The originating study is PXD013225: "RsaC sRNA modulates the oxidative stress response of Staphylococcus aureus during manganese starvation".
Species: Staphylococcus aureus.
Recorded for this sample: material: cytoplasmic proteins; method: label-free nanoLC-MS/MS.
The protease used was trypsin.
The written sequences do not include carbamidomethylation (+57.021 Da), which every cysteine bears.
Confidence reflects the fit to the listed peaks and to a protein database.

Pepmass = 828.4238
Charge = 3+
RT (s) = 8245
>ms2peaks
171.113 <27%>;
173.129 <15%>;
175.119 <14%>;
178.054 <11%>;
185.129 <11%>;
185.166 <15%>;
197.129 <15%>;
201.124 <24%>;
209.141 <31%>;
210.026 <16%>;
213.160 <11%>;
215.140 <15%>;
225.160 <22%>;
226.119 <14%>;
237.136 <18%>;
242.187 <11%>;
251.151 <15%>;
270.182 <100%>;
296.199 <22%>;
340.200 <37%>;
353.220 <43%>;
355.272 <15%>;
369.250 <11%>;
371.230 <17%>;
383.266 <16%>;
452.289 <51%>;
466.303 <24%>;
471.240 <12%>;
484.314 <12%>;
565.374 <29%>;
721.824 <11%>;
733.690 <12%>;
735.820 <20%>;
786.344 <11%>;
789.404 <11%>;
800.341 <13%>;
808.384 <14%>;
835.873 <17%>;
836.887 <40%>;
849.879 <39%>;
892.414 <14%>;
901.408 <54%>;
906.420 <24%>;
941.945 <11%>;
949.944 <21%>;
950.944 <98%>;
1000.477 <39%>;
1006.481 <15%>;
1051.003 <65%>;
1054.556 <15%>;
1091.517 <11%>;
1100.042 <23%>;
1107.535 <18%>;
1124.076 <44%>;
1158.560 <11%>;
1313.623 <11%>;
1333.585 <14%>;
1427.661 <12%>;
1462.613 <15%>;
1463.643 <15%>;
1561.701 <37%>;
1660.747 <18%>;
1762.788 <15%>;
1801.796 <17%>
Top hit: IGVLTVVEGSTDEEAARDVAMHIA
Assignment confidence: very high
Close rivals: none close
Modifications: none; Formula: C105H175N29O38S; Mass error: +4.9 ppm; Intensity explained: 53%; Bonds covered: 11 of 23; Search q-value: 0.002; From protein: Elongation factor Ts (tsf, P64054); Protein's organism: Staphylococcus aureus; Termini: one end was not made by the enzyme; Order not fixed by the main ion series: I1-G2, G9-T11, D12-E14, A15-A20, H22-A24
Assigned peaks:
- 171.113: b2
- 173.129: int. TV-CO
- 185.129: y2-H2O
- 185.166: int. VL-CO
- 197.129: int. LT-H2O
- 201.124: int. TV
- 213.160: int. VL
- 215.140: int. LT
- 242.187: a3
- 251.151: int. HI
- 270.182: b3
- 340.200: y3
- 355.272: a4
- 371.230: int. GVLT
- 383.266: b4
- 466.303: b5-H2O
- 471.240: y4
- 484.314: b5
- 565.374: b6-H2O
- 836.887: y16^2
- 901.408: y17^2
- 941.945: y18-H2O^2
- 950.944: y18^2
- 1000.477: y19^2
- 1051.003: y20^2
- 1054.556: y10
- 1107.535: y21^2
- 1427.661: y13
- 1801.796: y17